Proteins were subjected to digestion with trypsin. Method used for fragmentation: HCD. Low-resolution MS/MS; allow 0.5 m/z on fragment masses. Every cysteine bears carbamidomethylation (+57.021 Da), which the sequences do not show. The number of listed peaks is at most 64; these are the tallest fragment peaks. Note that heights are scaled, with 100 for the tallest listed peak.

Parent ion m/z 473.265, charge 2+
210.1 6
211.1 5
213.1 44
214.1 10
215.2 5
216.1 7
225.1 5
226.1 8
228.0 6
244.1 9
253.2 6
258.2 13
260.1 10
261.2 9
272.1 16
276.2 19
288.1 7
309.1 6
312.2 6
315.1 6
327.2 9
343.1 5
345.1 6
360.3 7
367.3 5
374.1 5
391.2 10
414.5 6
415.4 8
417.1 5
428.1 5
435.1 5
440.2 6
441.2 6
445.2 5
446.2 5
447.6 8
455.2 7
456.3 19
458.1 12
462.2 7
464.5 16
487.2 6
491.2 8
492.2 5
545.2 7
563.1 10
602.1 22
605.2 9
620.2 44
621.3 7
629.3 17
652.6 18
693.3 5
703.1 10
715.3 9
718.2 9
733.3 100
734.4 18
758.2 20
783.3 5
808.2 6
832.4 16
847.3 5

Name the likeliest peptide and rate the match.
IVIGTADEK, 0.99

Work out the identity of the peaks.
- 213.1: b2+
- 258.2: y2-H2O+
- 276.2: y2+
- 374.1: y3-NH3+
- 391.2: y3+
- 445.2: y4-NH3+
- 456.3: a5+
- 462.2: y4+
- 464.5: parent-H2O++
- 545.2: y5-H2O+
- 563.1: y5+
- 620.2: y6+
- 621.3: y6+ isotope
- 715.3: y7-H2O+
- 733.3: y7+
- 734.4: y7+ isotope
- 832.4: y8+

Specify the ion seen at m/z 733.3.
The m/z 733.3 peak is y7+, meaning the last 7 residues (IGTADEK), charge 1+.